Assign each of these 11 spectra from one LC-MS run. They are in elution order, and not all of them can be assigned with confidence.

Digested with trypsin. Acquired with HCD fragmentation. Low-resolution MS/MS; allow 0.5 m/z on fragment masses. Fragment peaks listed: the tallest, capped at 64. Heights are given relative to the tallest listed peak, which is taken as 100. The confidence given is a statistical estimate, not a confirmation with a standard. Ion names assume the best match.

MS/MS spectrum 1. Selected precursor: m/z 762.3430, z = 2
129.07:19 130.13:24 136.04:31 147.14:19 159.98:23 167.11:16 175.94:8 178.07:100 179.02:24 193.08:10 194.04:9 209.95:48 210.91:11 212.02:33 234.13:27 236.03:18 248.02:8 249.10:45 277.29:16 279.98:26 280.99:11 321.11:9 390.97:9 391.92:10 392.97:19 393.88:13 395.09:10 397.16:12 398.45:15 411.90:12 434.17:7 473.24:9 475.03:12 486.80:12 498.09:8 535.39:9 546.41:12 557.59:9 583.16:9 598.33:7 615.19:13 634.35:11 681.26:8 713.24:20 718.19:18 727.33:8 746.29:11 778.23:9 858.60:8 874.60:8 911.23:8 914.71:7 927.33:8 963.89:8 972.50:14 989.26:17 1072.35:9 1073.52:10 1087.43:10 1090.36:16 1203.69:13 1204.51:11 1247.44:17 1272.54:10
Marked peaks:
mz,ion
129.07,y1-H2O
147.14,y1
234.13,y2
249.10,a2
321.11,y3
434.17,y4
535.39,y5
681.26,y11 2+
718.19,a5
746.29,b5
778.23,y7
972.50,y8
989.26,b7
1072.35,b8-H2O
1087.43,y9
1090.36,b8
1247.44,y10
1272.54,b10-H2O
Proposed sequence: YIC(cam)DH(cam)QDTLSSK (confidence 0.75)

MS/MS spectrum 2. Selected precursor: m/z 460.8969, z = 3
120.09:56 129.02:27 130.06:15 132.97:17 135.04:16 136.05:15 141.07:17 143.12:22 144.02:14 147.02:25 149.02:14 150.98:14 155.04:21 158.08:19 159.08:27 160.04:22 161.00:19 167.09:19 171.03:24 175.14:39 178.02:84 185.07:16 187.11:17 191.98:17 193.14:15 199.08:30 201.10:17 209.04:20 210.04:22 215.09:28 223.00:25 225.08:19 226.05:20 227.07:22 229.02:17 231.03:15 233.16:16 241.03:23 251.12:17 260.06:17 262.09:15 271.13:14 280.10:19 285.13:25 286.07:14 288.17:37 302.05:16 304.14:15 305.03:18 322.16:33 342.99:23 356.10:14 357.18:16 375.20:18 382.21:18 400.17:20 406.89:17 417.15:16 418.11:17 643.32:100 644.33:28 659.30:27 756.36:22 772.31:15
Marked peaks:
mz,ion
175.14,y1
231.03,a2
241.03,b2-H2O
288.17,y2
322.16,y8 3+ or y5 2+
417.15,y3 or b4
418.11,b8 2+ or y11 3+
643.32,y5
644.33,y5 isotope
756.36,y6
Proposed sequence: EESAAHLPEEIR (confidence 0.99)

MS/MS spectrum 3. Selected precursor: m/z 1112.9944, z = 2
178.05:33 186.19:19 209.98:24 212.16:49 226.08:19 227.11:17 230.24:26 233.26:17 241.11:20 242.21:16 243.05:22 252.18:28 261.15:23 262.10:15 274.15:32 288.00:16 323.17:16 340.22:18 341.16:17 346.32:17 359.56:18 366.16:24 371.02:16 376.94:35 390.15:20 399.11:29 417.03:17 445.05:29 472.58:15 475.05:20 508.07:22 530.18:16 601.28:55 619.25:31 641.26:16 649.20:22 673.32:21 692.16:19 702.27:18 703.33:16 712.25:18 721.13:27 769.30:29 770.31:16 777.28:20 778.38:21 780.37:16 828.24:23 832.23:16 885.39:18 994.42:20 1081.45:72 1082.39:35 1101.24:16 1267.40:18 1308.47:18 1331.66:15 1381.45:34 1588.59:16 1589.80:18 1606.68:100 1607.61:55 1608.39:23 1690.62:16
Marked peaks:
mz,ion
212.16,b2-H2O
230.24,b2
243.05,y2-H2O
261.15,y2
376.94,b3
530.18,y4-H2O
601.28,b5-H2O
619.25,b5
649.20,y5
778.38,y6
994.42,y8
1081.45,y9
1082.39,y9 isotope
1267.40,y11
1381.45,y12
1588.59,y14-H2O
1606.68,y14
1607.61,y14 isotope
Proposed sequence: QTFLEPQNSVSSEETD(cam)DNK (confidence 0.35) or QTFLEPQNSVSSEETDD(cam)NK (confidence 0.35)
Localization is not certain.

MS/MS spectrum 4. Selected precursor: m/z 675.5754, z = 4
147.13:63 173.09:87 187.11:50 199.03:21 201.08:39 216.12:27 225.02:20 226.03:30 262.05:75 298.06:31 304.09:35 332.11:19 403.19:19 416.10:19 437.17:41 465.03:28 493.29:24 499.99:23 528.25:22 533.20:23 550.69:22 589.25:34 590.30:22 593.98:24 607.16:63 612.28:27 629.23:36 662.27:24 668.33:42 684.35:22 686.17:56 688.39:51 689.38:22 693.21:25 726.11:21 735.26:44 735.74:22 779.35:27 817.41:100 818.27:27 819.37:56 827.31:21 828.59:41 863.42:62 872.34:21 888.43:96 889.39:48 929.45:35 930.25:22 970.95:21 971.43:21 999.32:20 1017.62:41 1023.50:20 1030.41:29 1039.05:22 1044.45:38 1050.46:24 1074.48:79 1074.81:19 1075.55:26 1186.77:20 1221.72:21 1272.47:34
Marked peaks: -
Proposed sequence: no confident match

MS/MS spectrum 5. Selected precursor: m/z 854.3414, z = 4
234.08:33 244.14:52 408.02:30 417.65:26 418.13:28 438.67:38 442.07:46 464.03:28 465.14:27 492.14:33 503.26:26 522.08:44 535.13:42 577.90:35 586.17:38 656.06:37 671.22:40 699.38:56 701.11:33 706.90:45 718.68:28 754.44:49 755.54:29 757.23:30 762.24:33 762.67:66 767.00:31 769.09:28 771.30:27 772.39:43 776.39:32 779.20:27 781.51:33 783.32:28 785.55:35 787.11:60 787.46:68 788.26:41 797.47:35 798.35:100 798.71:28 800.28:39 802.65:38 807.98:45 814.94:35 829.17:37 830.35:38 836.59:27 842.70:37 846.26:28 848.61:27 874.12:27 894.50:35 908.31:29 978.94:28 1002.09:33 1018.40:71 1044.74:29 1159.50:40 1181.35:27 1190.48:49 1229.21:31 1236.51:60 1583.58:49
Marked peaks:
mz,ion
234.08,y2
535.13,y5
586.17,b5
699.38,b6
757.23,b18 3+
787.46,y18 3+
798.35,b7
1018.40,y8
1229.21,y19 2+
1583.58,y12
Proposed sequence: (cam)-KVDADLVC(cam)PDFC(cam)C(cam)GHC(cam)YNQYC(cam)C(cam)SDVSK (confidence 0.30)

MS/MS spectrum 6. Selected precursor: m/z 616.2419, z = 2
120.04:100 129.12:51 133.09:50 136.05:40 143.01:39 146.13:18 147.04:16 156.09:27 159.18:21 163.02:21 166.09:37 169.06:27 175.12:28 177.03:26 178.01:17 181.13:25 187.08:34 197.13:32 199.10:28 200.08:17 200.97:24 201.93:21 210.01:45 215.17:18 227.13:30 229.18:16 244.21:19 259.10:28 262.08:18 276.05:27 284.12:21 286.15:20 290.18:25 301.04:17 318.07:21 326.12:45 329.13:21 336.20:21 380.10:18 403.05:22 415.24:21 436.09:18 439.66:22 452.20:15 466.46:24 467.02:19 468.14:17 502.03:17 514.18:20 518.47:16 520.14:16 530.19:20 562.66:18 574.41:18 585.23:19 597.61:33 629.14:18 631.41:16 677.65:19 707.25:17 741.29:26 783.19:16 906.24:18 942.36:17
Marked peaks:
mz,ion
120.04,F immonium
166.09,y1
169.06,a2
197.13,b2
326.12,y2 or b3
530.19,b5
631.41,b6
906.24,y7 or b8
Proposed sequence: VPEGFTC(cam)DC(cam)F (confidence 0.75)

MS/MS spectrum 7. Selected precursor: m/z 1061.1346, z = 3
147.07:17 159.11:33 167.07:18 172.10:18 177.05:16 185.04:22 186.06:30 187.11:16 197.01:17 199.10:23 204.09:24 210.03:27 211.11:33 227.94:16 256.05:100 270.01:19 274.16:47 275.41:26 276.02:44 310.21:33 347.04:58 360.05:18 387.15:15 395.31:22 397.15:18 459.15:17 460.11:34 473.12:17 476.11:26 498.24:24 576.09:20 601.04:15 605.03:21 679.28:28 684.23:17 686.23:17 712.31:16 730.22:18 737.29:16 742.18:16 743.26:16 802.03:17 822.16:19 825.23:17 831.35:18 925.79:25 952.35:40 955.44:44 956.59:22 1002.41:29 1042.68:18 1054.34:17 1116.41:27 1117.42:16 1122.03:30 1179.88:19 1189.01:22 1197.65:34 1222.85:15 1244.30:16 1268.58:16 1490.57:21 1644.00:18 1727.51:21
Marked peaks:
mz,ion
147.07,y1
199.10,y3 2+
276.02,b2
310.21,y2
347.04,b3
397.15,y3
460.11,b4
498.24,y4
686.23,b6-H2O
712.31,y6
952.35,y17 2+
955.44,y9
956.59,y9 isotope
1002.41,y18 2+
1042.68,y19-H2O 2+
1197.65,y11
Proposed sequence: DC(cam)ALDEDTC(cam)VVIM(ox)TETN(deam)NKGSVDVTSYK (confidence 0.75) or DC(cam)ALDEDTC(cam)VVIM(ox)TETNN(deam)KGSVDVTSYK (confidence 0.10)
Localization is not certain.

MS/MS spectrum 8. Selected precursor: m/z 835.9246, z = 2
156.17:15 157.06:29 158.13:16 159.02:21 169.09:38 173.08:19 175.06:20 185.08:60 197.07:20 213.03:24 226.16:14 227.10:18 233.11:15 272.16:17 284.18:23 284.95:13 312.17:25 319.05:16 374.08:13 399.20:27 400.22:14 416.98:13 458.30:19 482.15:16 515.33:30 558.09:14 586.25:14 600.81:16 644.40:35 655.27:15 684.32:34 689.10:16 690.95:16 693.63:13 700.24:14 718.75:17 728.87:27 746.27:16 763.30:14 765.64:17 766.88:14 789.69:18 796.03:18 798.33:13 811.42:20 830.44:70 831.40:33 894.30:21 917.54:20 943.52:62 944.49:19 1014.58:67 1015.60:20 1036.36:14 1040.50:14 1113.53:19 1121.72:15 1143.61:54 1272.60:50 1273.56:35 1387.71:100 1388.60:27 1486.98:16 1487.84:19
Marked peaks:
mz,ion
157.06,a2
159.02,W immonium
175.06,y1
185.08,b2
284.18,b3
399.20,b4
515.33,y4
644.40,y5
830.44,y6
831.40,y6 isotope
943.52,y7
944.49,y7 isotope
1014.58,y8
1015.60,y8 isotope
1143.61,y9
1272.60,y10
1273.56,y10 isotope
1387.71,y11
1388.60,y11 isotope
Proposed sequence: SPVDEEALWEQLVR (confidence 0.99)

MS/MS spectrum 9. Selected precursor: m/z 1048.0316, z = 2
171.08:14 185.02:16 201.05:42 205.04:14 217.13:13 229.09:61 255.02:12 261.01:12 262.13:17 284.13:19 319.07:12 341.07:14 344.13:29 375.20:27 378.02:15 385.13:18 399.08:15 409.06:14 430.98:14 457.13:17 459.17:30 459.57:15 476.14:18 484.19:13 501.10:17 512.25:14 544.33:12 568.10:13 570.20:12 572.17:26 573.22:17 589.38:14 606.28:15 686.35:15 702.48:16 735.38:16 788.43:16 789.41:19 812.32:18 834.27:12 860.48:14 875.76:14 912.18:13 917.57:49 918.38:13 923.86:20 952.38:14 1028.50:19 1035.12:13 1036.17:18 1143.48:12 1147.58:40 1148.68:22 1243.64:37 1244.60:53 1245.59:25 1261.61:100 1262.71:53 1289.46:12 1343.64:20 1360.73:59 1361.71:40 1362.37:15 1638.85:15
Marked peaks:
mz,ion
201.05,a2
229.09,b2
262.13,y2
375.20,y3
457.13,b4
459.17,y4-NH3 or y9 2+
476.14,y4
572.17,b5
589.38,y5
702.48,y6
735.38,b6
789.41,y7
834.27,b7
860.48,y8
917.57,y9
918.38,y9 isotope
1028.50,y10-H2O
1147.58,y11
1148.68,y11 isotope
1243.64,y12-H2O
1244.60,y12-NH3
1245.59,y12-NH3 isotope
1261.61,y12
1262.71,y12 isotope
1289.46,b12-NH3
1343.64,y13-NH3
1360.73,y13
1361.71,y13 isotope
1638.85,y15
Proposed sequence: DLLDDYVNTQ(deam)GASLLTLSR (confidence 0.80) or DLLDDYVN(deam)TQGASLLTLSR (confidence 0.10)
Localization is not certain.

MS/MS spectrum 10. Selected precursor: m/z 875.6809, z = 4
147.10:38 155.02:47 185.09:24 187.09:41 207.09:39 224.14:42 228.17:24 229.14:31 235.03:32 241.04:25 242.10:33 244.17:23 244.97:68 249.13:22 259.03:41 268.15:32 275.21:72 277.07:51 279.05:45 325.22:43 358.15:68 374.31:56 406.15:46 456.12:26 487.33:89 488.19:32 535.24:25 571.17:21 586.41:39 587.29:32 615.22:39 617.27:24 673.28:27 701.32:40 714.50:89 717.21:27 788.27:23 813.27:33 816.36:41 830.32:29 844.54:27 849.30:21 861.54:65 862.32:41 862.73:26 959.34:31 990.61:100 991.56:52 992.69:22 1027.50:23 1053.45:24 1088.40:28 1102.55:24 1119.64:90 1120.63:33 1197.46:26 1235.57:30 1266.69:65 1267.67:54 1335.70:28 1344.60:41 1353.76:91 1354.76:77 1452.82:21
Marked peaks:
mz,ion
147.10,y1
155.02,b2
224.14,b3-H2O
242.10,b3
244.17,y4 2+
275.21,y2
374.31,y3
456.12,b5
487.33,y4
488.19,y4 isotope
571.17,b6
586.41,y5
714.50,y6
788.27,b14 2+
813.27,b8
844.54,y7-NH3
861.54,y7
990.61,y8
991.56,y8 isotope
1027.50,y18 2+
1053.45,y27 3+
1102.55,y9-NH3
1119.64,y9
1120.63,y9 isotope
1266.69,y10
1267.67,y10 isotope
1344.60,y23 2+
1353.76,y11
1354.76,y11 isotope
1452.82,y12
Proposed sequence: GPSTLDELFEELDKN(deam)GDGEVSFEEFQVLVKK (confidence 0.95)

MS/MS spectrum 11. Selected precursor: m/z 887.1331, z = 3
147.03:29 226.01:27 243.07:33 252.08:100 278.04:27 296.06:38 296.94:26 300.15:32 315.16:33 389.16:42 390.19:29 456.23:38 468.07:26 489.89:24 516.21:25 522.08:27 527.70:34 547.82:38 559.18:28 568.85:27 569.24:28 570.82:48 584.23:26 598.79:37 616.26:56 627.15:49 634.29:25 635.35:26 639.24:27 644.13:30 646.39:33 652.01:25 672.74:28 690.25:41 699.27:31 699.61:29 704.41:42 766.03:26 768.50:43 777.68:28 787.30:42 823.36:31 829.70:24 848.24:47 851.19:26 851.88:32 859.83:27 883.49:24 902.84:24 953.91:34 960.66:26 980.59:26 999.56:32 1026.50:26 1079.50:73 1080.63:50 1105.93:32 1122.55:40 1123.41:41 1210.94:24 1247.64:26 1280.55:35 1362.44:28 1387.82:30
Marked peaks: -
Proposed sequence: no peptide assigned